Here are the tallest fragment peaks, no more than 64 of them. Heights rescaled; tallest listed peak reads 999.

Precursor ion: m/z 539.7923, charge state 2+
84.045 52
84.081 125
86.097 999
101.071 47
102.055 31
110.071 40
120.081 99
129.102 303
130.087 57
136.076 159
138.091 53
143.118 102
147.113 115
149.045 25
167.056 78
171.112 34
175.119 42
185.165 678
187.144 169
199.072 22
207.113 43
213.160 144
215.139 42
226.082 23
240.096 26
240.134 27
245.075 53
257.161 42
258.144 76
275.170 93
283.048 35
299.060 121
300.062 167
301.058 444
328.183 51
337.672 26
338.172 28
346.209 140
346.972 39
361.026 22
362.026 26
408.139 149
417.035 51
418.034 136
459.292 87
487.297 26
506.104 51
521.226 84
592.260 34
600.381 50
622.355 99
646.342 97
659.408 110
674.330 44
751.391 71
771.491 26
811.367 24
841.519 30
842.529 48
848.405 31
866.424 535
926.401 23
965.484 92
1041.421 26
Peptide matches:
  LVDEYLAQK: near certain, 99%
Mods: none
Chemical formula: C49H79N11O16
Theoretical neutral mass: 1077.5706 Da
Precursor mass error: -0.5 ppm
Intensity explained: 63%
Bond coverage: 8 of 8
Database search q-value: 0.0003
Annotated peaks:
mz,ion
84.045,imm. E-H2O
84.081,imm. K-NH3
86.097,imm. L/I
101.071,imm. Q
102.055,imm. E
129.102,y1-H2O
130.087,y1-NH3
136.076,imm. Y
147.113,y1
185.165,a2
213.160,b2
245.075,int(DE)
257.161,y2-H2O
258.144,y2-NH3
275.170,y2
328.183,b3
346.209,y3
408.139,int(DEY)
459.292,y4
521.226,int(DEYL)
622.355,y5
751.391,y6
848.405,y7-H2O
866.424,y7
965.484,y8

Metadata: Species: Flavobacterium johnsoniae. Recorded for this sample: strain: CJ1827 (streptomycin-resistant derivative of ATCC 17061); material: cell lysate; medium: Casitone Yeast Extract (CYE); extract: anti-GFP co-immunoprecipitation after DSSO cross-linking. Proteins were proteolysed with trypsin. Instrument used: Q Exactive Plus. Fragment peaks have been charge-reduced to 1+ wherever their charge could be determined.